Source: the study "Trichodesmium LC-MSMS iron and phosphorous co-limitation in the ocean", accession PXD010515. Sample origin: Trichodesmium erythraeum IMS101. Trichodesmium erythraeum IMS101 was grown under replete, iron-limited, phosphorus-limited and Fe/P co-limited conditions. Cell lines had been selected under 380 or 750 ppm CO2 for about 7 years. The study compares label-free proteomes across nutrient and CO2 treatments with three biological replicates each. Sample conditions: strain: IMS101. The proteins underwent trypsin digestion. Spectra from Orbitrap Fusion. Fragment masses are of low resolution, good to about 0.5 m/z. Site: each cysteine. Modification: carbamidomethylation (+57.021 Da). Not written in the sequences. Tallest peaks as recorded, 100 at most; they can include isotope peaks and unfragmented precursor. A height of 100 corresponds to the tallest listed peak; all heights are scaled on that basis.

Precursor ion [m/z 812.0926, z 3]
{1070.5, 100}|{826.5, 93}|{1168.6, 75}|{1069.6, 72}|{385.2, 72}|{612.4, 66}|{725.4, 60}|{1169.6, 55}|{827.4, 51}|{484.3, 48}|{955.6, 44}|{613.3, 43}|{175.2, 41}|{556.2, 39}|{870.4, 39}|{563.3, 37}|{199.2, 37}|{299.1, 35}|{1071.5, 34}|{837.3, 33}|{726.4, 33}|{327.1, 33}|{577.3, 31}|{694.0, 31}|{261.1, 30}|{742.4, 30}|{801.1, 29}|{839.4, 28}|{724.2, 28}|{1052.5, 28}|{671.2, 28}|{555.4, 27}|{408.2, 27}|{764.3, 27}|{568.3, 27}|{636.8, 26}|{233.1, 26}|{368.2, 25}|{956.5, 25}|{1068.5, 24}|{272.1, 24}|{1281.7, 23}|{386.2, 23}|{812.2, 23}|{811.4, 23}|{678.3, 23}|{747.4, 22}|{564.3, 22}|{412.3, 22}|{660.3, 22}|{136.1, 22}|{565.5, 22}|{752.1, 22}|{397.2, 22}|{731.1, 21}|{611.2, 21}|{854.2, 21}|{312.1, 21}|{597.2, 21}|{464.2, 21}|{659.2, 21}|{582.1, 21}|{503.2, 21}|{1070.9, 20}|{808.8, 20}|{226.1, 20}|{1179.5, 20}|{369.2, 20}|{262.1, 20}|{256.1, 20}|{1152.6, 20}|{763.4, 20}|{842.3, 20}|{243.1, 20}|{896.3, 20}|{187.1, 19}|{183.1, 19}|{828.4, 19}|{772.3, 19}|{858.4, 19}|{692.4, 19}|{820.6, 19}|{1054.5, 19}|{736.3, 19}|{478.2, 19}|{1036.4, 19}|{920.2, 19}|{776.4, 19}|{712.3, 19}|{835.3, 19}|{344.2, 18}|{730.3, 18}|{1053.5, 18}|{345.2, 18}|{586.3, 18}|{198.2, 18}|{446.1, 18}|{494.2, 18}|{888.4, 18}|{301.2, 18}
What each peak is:
175.2: y1 +R
385.2: y3 +PI
484.3: y4 +V
612.4: y5 +Q
725.4: y6 +I
826.5: y7 +T
955.6: y8 +E
1069.6: y9 +N
1168.6: y10 +V
1281.7: y11 +L
261.1: b2 +IF
408.2: b3 +M(+15.99)
724.2: b6 +SND
837.3: b7 +I
577.3: b10 2+ +TQS
368.2: y3-NH3
568.3: b10-H2O 2+
233.1: a2
386.2: y3 M+1
726.4: y6 M+1
827.4: y7 M+1
956.5: y8 M+1
1169.6: y10 M+1
Peptide candidates:
#1 IFM(+15.99)SNDITQSLVNETIQVPIR [confident, 99%]
Modified residues: oxidation on M3
Elemental formula: C106H176N28O35S
Monoisotopic mass: 2433.2574 Da
Precursor mass error: -0.6 ppm
Matched intensity: 35%
Bonds covered: 14 of 20
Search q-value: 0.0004
Protein's organism: Trichodesmium erythraeum
Neutral mass: 2433.256 Da
Stretches of unproven order: I1-F2, S4-D6, T8-S10, P19-I20